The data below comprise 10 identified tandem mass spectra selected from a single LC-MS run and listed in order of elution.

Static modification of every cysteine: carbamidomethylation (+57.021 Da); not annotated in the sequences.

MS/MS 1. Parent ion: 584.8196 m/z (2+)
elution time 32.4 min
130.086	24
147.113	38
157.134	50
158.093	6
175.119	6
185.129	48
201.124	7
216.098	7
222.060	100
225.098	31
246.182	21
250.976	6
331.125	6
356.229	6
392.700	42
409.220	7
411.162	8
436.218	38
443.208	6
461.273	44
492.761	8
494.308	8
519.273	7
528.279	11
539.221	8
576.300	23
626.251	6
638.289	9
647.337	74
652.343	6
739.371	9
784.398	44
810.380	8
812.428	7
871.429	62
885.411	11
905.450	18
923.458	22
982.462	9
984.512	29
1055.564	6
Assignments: 147.113 (y1) | 246.182 (y2) | 461.273 (y4) | 576.300 (y5) | 647.337 (y6) | 784.398 (y7) | 392.700 (y7²⁺) | 871.429 (y8) | 436.218 (y8²⁺) | 984.512 (y9) | 492.761 (y9²⁺) | 528.279 (y10²⁺) | 185.129 (b2) | 923.458 (b9) | 130.086 (y1-NH3) | 356.229 (y3-H2O) | 519.273 (y10-H2O²⁺) | 905.450 (b9-H2O) | 157.134 (a2) | 201.124 (LS internal) | 216.098 (SQ internal) | 225.098 (SH internal) | 331.125 (DSQ internal) | 409.220 (ALSH internal) | 411.162 (SHAD internal)
Suggested sequence: LALSHADSQVK, firm, 99%

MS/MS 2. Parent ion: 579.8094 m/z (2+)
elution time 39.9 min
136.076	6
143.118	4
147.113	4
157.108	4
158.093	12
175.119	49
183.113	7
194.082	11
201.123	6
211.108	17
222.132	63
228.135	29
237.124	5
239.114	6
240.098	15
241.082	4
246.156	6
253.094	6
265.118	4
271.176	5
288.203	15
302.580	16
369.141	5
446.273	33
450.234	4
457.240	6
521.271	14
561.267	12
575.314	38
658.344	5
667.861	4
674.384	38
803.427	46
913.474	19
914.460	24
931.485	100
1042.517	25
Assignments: 175.119 (y1) | 246.156 (y2) | 446.273 (y4) | 575.314 (y5) | 674.384 (y6) | 803.427 (y7) | 931.485 (y8) | 228.135 (b2) | 157.108 (y1-H2O) | 158.093 (y1-NH3) | 914.460 (y8-NH3) | 457.240 (y8-H2O²⁺) | 1042.517 (y9-NH3) | 521.271 (y9-H2O²⁺) | 211.108 (b2-NH3) | 183.113 (SL-H2O internal) | 201.123 (SL internal)
Suggested sequence: VQQEVESLAR, firm, 99%

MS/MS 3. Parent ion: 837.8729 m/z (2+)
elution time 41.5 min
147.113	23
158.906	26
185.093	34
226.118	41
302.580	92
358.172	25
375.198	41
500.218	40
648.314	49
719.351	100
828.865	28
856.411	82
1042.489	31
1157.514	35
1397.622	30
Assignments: 147.113 (y1) | 375.198 (y3) | 648.314 (y5) | 719.351 (y6) | 856.411 (y7) | 1042.489 (y8) | 1157.514 (y9) | 358.172 (y3-NH3) | 1397.622 (y11-NH3) | 500.218 (b4-H2O) | 828.865 (precursor-H2O²⁺)
Suggested sequence: EMKEDWHACLNNK, firm, 99%

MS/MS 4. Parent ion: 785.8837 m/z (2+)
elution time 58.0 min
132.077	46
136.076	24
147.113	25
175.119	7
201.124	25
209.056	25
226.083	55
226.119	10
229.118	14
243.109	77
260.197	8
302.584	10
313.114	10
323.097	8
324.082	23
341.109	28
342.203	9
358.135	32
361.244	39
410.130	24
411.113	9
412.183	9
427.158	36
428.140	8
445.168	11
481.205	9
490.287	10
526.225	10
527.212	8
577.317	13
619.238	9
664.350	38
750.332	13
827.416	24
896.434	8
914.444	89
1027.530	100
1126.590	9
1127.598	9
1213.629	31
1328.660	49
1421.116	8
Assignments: 147.113 (y1) | 260.197 (y2) | 361.244 (y3) | 490.287 (y4) | 577.317 (y5) | 664.350 (y6) | 827.416 (y7) | 914.444 (y8) | 1027.530 (y9) | 1126.590 (y10) | 1213.629 (y11) | 1328.660 (y12) | 243.109 (b2) | 358.135 (b3) | 445.168 (b4) | 896.434 (y8-H2O) | 226.083 (b2-NH3) | 341.109 (b3-NH3) | 427.158 (b4-H2O) | 428.140 (b4-NH3) | 526.225 (b5-H2O) | 527.212 (b5-NH3) | 201.124 (IS internal) | 136.076 (immonium Y) | 1127.598 (y10 iso1)
Suggested sequence: NQDSVISYSSETLK, firm, 99%

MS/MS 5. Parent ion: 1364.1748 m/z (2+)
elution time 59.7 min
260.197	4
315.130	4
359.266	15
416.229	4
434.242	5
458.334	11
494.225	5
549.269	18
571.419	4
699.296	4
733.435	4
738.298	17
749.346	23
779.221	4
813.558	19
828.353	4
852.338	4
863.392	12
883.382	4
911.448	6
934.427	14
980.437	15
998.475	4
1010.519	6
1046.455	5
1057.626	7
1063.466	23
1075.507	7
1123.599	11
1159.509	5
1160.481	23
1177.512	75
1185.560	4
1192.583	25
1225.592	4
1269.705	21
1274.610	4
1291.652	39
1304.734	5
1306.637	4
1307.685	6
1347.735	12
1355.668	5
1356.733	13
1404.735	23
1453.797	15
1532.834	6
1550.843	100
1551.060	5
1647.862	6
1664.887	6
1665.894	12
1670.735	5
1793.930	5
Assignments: 260.197 (y2) | 359.266 (y3) | 458.334 (y4) | 571.419 (y5) | 813.558 (y7) | 1057.626 (y9) | 1269.705 (y11) | 1356.733 (y12) | 1453.797 (y13) | 1550.843 (y14) | 1664.887 (y15) | 1793.930 (y16) | 434.242 (b4) | 549.269 (b5) | 749.346 (b7) | 863.392 (b8) | 934.427 (b9) | 1063.466 (b10) | 1177.512 (b11) | 1670.735 (b16) | 1532.834 (y14-H2O) | 1647.862 (y15-NH3) | 416.229 (b4-H2O) | 1159.509 (b11-H2O) | 1160.481 (b11-NH3) | 1355.668 (precursor-NH3²⁺) | 315.130 (AEN internal) | 494.225 (PPSPD internal) | 699.296 (PDEDNK internal)
Suggested sequence: ASKFDAENAENPPSPDEDNKLVVIK, firm, 99%

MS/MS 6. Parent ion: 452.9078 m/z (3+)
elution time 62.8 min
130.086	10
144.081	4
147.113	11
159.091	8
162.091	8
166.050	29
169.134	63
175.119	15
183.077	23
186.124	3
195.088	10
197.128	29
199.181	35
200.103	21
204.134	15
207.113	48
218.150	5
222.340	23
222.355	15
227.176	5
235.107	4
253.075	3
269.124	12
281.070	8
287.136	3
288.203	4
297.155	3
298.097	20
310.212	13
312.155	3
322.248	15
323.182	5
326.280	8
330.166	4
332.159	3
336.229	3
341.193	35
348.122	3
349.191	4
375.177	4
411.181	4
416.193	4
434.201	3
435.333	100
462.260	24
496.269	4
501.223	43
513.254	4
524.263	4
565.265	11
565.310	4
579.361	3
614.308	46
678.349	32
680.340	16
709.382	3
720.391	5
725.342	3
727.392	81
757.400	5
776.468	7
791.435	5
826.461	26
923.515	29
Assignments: 147.113 (y1) | 204.134 (y2) | 341.193 (y3) | 501.223 (y4) | 614.308 (y5) | 727.392 (y6) | 826.461 (y7) | 923.515 (y8) | 462.260 (y8²⁺) | 200.103 (b2) | 287.136 (b3) | 434.201 (b4) | 130.086 (y1-NH3) | 186.124 (y2-H2O) | 323.182 (y3-H2O) | 183.077 (b2-NH3) | 269.124 (b3-H2O) | 416.193 (b4-H2O) | 310.212 (PVL internal) | 332.159 (SFP internal) | 411.181 (LCH internal) | 524.263 (LLCH internal) | 720.391 (PVLLCH internal)
Suggested sequence: AQSFPVLLCHGK, firm, 99%

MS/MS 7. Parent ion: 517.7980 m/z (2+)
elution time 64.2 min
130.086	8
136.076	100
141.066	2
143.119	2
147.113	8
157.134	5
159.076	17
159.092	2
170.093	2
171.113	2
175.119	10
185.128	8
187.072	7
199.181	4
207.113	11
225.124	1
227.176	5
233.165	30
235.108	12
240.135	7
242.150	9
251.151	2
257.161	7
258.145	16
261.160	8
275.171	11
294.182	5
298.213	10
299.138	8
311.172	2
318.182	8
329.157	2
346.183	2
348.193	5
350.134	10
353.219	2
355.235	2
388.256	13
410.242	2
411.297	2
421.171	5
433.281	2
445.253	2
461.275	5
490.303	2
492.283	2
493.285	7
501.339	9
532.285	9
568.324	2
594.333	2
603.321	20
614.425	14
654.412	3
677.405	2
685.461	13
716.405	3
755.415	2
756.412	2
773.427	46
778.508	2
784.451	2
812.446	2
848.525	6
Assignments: 147.113 (y1) | 275.171 (y2) | 388.256 (y3) | 501.339 (y4) | 614.425 (y5) | 685.461 (y6) | 848.525 (y7) | 187.072 (b2) | 350.134 (b3) | 421.171 (b4) | 130.086 (y1-NH3) | 257.161 (y2-H2O) | 258.145 (y2-NH3) | 159.076 (a2) | 157.134 (AI-CO internal) | 185.128 (AI internal) | 199.181 (II-CO internal) | 207.113 (AY-CO internal) | 227.176 (II internal) | 235.108 (AY internal) | 242.150 (IQ internal) | 298.213 (AII internal) | 348.193 (YAI internal) | 355.235 (IIQ internal) | 411.297 (AIII internal) | 461.275 (YAII internal) | 136.076 (immonium Y)
Suggested sequence: DAYAIIIQK, firm, 99%

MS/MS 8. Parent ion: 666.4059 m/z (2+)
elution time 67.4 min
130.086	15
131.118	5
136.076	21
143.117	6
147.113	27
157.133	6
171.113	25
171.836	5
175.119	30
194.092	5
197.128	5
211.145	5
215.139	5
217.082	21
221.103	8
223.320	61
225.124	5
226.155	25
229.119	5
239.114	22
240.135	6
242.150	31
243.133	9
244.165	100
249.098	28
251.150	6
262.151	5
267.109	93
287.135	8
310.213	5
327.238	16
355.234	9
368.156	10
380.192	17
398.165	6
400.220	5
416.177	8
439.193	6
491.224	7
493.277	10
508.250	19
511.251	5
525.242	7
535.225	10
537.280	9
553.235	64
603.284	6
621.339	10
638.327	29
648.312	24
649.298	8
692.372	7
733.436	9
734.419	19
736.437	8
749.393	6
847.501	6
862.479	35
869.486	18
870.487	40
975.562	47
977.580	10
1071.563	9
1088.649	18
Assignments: 147.113 (y1) | 244.165 (y2) | 736.437 (y6) | 977.580 (y8) | 171.113 (b2) | 242.150 (b3) | 355.234 (b4) | 733.436 (b7) | 862.479 (b8) | 975.562 (b9) | 1088.649 (b10) | 130.086 (y1-NH3) | 226.155 (y2-H2O) | 143.117 (a2) | 327.238 (a4) | 380.192 (HEI internal) | 493.277 (HEII internal) | 508.250 (LQHE internal)
Suggested sequence: LGALLQHEIIPK, firm, 99%

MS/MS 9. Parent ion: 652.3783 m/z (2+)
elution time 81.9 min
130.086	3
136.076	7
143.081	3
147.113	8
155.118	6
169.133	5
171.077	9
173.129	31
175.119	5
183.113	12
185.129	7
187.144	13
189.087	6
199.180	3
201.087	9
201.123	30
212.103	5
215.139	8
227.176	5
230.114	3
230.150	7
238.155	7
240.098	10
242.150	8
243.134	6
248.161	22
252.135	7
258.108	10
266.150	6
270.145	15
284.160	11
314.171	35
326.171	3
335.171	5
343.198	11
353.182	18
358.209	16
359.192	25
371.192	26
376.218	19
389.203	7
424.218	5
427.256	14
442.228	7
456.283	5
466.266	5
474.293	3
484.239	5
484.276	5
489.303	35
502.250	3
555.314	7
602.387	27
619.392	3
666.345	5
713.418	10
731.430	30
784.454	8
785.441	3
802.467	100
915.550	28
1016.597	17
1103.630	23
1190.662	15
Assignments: 147.113 (y1) | 248.161 (y2) | 376.218 (y3) | 489.303 (y4) | 602.387 (y5) | 731.430 (y6) | 802.467 (y7) | 915.550 (y8) | 1016.597 (y9) | 1103.630 (y10) | 1190.662 (y11) | 201.123 (b2) | 389.203 (b4) | 130.086 (y1-NH3) | 230.150 (y2-H2O) | 358.209 (y3-H2O) | 359.192 (y3-NH3) | 713.418 (y6-H2O) | 784.454 (y7-H2O) | 785.441 (y7-NH3) | 183.113 (b2-H2O) | 270.145 (b3-H2O) | 371.192 (b4-H2O) | 484.276 (b5-H2O) | 555.314 (b6-H2O) | 173.129 (a2) | 171.077 (ST-H2O internal) | 185.129 (IA internal) | 187.144 (TI-CO internal) | 189.087 (ST internal) | 199.180 (IL-CO internal) | 201.087 (AE internal) | 212.103 (QT-H2O internal) | 215.139 (TI internal) | 227.176 (IL internal) | 230.114 (QT internal) | 242.150 (LQ internal) | 243.134 (EI internal) | 314.171 (IAE internal) | 343.198 (LQT internal) | 427.256 (IAEI internal) | 456.283 (ILQT internal)
Suggested sequence: LSSTIAEILQTK, firm, 99%

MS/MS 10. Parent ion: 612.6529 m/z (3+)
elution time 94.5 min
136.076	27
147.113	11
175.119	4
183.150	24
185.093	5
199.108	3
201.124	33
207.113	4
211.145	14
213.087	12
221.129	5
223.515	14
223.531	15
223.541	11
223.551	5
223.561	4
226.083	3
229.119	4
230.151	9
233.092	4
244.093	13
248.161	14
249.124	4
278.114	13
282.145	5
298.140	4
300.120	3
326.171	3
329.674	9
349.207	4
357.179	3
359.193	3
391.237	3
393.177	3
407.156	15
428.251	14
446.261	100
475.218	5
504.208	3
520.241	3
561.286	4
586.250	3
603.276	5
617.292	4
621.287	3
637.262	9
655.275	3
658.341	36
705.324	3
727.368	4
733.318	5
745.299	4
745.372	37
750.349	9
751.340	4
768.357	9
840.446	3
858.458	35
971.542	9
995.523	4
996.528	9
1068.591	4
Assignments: 147.113 (y1) | 248.161 (y2) | 349.207 (y3) | 446.261 (y4) | 561.286 (y5) | 658.341 (y6) | 329.674 (y6²⁺) | 745.372 (y7) | 858.458 (y8) | 971.542 (y9) | 1068.591 (y10) | 278.114 (b2) | 407.156 (b3) | 520.241 (b4) | 621.287 (b5) | 768.357 (b6) | 230.151 (y2-H2O) | 428.251 (y4-H2O) | 727.368 (y7-H2O) | 840.446 (y8-H2O) | 603.276 (b5-H2O) | 750.349 (b6-H2O) | 183.150 (PI-CO internal) | 185.093 (SP internal) | 199.108 (PT internal) | 201.124 (LS internal) | 211.145 (PI internal) | 213.087 (PD internal) | 221.129 (TF-CO internal) | 226.083 (NE-H2O internal) | 244.093 (NE internal) | 249.124 (TF internal) | 300.120 (SPD internal) | 357.179 (NEI internal) | 136.076 (immonium Y)
Suggested sequence: YNEITFPILSPDPTTK, firm, 99%

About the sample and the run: The sample material stems from Cajanus cajan. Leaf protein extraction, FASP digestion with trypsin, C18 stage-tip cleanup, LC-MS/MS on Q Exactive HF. Conditions of this sample: material: leaf. Proteins were cut into peptides with trypsin. Run on Q Exactive HF.